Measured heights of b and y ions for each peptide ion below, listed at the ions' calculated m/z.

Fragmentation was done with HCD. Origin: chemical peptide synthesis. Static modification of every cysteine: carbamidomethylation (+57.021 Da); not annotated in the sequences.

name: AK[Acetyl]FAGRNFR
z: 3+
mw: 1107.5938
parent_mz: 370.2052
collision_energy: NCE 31
m_z: [175.119,242.150,322.187,325.180,360.699,389.218,434.233,436.230,519.286]
height: [11,8,3,5,21,2,100,5,31]
label: ["y1","b2","y2","y5²⁺","y6²⁺","b3","y7²⁺","y3","y8²⁺"]

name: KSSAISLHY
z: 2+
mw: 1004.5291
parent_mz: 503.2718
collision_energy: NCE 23
m_z: [182.081,216.134,303.166,319.140,374.203,412.735,432.224,439.224,487.287,519.256,574.320,632.340,687.404,703.377,790.409,877.441]
height: [13,10,2,29,3,100,3,2,11,20,2,9,33,6,32,83]
label: ["y1","b2","b3","y2","b4","b8²⁺","y3","y8²⁺","b5","y4","b6","y5","b7","y6","y7","y8"]

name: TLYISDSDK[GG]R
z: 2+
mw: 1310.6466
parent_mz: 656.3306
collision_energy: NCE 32
m_z: [175.119,215.139,378.202,417.257,491.286,532.284,549.265,619.316,734.343,821.375,934.459,1097.522]
height: [4,44,30,21,2,2,4,13,15,100,50,47]
label: ["y1","b2","b3","y2","b4","y3","y8²⁺","y4","y5","y6","y7","y8"]

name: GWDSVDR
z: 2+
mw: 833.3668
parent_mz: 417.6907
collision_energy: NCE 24
m_z: [175.119,244.108,290.146,359.135,389.180,389.214,476.246,591.273]
height: [7,39,3,4,1,5,28,100]
label: ["y1","b2","y2","b3","y6²⁺","y3","y4","y5"]